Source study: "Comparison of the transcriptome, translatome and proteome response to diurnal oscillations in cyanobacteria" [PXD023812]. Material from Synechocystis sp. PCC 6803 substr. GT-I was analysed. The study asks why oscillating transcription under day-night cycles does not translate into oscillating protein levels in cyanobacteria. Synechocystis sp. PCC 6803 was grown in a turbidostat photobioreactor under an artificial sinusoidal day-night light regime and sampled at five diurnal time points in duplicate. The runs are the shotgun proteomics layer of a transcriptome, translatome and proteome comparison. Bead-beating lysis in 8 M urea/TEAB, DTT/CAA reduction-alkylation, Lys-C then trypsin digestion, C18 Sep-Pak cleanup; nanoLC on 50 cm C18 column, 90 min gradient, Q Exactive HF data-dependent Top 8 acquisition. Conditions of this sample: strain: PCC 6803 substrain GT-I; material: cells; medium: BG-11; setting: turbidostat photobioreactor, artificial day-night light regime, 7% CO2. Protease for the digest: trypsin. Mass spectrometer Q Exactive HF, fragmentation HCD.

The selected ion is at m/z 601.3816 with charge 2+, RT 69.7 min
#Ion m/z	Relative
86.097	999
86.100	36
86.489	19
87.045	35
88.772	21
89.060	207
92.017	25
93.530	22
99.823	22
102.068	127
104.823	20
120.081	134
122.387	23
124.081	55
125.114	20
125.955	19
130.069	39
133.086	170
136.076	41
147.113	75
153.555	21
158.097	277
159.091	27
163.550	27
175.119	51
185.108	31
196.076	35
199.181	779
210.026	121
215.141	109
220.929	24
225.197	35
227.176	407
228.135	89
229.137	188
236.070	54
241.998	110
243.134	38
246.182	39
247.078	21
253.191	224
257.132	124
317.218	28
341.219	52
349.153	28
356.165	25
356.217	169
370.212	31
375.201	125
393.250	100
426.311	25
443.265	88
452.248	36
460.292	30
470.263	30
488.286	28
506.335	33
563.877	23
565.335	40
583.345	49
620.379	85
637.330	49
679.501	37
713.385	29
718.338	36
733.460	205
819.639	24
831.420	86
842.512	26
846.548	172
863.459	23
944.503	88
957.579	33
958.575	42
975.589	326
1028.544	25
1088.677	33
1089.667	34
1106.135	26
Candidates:
#1 LLEIINLFVK (confidence 0.99)
Modifications: none | Theoretical neutral mass: 1200.7482 Da | Error: +0.4 ppm | Explained intensity: 56% | Bonds covered: 9 of 9 | Protein match: histidine kinase (slr1983, P74139) | Species: Synechocystis sp. | Observed mass: 1200.749 Da
Peak annotations: 147.113 y(1) +K, 246.182 y(2) +V, 393.250 y(3) +F, 506.335 y(4) +L, 620.379 y(5) +N, 733.460 y(6) +I, 846.548 y(7) +I, 975.589 y(8) +E, 1088.677 y(9) +L, 227.176 b(2) +LL, 356.217 b(3) +E, 957.579 y(8)-H2O, 199.181 a(2), 215.141 LE-CO internal, 228.135 IN internal, 243.134 LE internal, 341.219 IIN internal, 375.201 NLF internal, 470.263 EIIN internal, 488.286 INLF internal, 86.097 imm(L/I), 120.081 imm(F)